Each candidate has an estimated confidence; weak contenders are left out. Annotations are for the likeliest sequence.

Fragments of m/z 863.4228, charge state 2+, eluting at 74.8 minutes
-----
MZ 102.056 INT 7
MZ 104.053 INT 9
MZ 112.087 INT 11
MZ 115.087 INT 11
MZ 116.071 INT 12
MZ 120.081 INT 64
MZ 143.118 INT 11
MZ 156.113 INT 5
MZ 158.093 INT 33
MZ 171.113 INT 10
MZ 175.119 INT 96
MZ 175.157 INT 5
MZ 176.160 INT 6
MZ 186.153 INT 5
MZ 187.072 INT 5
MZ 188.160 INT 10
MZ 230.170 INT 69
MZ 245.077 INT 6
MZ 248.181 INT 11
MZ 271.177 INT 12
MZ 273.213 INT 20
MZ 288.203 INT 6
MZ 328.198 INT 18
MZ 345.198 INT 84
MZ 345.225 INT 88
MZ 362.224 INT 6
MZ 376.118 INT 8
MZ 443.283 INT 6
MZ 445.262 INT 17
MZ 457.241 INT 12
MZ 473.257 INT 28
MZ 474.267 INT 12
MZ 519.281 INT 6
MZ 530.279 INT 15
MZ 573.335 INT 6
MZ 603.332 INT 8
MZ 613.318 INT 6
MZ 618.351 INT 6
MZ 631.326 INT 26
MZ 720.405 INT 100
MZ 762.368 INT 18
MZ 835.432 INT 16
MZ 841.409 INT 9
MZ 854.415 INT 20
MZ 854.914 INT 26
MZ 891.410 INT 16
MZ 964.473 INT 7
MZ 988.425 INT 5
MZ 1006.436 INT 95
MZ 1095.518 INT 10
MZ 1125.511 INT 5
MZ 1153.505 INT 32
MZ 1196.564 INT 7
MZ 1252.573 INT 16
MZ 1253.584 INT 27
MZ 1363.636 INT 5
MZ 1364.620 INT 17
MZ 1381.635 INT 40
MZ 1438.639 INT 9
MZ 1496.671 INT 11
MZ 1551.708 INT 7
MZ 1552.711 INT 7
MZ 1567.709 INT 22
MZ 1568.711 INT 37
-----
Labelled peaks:
175.119 → y1 +R
288.203 → y2 +L
345.225 → y3 +G
474.267 → y4 +E
573.335 → y5 +V
720.405 → y6 +F
835.432 → y7 +D
964.473 → y8 +E
1095.518 → y9 +M
1196.564 → y10 +T
1253.584 → y11 +G
345.198 → b1 +(tmt)-D
473.257 → b2 +Q
530.279 → b3 +G
631.326 → b4 +T
762.368 → b5 +M
891.410 → b6 +E
1006.436 → b7 +D
1153.505 → b8 +F
1252.573 → b9 +V
1438.639 → b11 +EG
158.093 → y1-NH3
271.177 → y2-NH3
328.198 → y3-NH3
457.241 → y4-NH3
1363.636 → y12-H2O
1364.620 → y12-NH3
613.318 → b4-H2O
988.425 → b7-H2O
445.262 → a2
603.332 → a4
1125.511 → a8
854.415 → parent-H2O++
854.914 → parent-NH3++
143.118 → int GL-CO
171.113 → int GL
187.072 → int EG
245.077 → int ED
376.118 → int MED
102.056 → imm(E)
104.053 → imm(M)
112.087 → imm(R-NH3)
120.081 → imm(F)
230.170 → whole tag
Shortlist:
1) (tmt)-DQGTMEDFVEGLR 99%
Chemical formula: C70[13C]4H117N18[15N]O26S
Monoisotopic mass: 1724.8242 Da
Explained intensity: 82%
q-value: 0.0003
Protein: EF-hand domain-containing protein (zgc:153867, I3K290)
Location: 138-150
Protein's organism: Oreochromis niloticus
Measured neutral mass: 1724.831 Da
Order taken from the database: none

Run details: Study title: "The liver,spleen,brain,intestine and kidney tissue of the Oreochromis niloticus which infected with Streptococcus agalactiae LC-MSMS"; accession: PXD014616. Organism of origin: Oreochromis niloticus niloticus. Sample details: fraction: 5. Peptides were generated by digestion with trypsin. MS/MS on Q Exactive, fragmentation by HCD.